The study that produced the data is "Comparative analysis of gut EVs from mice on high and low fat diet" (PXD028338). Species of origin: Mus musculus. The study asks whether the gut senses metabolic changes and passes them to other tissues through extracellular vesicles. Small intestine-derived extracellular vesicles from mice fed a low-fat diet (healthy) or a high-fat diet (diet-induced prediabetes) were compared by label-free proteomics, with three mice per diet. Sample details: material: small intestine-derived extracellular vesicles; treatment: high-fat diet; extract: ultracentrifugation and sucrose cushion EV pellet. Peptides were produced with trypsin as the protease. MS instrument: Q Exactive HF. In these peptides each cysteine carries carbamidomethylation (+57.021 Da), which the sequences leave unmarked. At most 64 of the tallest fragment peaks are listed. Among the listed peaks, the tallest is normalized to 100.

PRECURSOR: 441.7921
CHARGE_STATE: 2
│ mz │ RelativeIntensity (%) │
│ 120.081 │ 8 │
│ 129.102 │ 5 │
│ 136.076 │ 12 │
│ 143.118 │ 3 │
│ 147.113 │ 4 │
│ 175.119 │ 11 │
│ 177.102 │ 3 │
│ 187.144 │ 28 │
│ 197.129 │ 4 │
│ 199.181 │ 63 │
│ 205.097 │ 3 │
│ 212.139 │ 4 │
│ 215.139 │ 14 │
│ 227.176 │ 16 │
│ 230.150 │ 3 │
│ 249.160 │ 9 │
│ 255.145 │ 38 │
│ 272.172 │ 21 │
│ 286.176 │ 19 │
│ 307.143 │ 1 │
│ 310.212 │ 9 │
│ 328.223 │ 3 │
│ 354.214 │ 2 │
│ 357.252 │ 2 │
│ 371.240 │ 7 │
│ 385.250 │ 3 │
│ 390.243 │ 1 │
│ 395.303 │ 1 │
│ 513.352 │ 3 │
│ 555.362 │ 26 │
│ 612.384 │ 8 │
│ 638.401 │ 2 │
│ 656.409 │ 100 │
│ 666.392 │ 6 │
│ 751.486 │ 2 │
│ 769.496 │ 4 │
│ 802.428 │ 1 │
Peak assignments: 175.119 y_1 +R | 272.172 y_2 +P | 555.362 y_5 +AVL | 656.409 y_6 +T | 769.496 y_7 +L | 227.176 b_2 +LL | 328.223 b_3 +T | 255.145 y_2-NH3 | 638.401 y_6-H2O | 751.486 y_7-H2O | 310.212 b_3-H2O | 199.181 a_2 | 187.144 int(LT-CO) | 197.129 int(LT-H2O) | 215.139 int(LT) | 286.176 int(LTA)
ID: LLTAVLPR
Posterior probability: 0.90
Close rivals: LLTALVPR [0.10]
The order of two neighbouring residues is in doubt.
Modified residues: none | Chemical formula: C41H75N11O10 | Share of listed intensity explained: 80% | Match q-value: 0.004 | Protein: Collagen alpha-4(VI) chain (Col6a4, A2AX52) | Location: 2091-2098 | Species: Mus musculus | Precursor neutral mass: 881.570 Da | Stretches of unproven order: A4-L6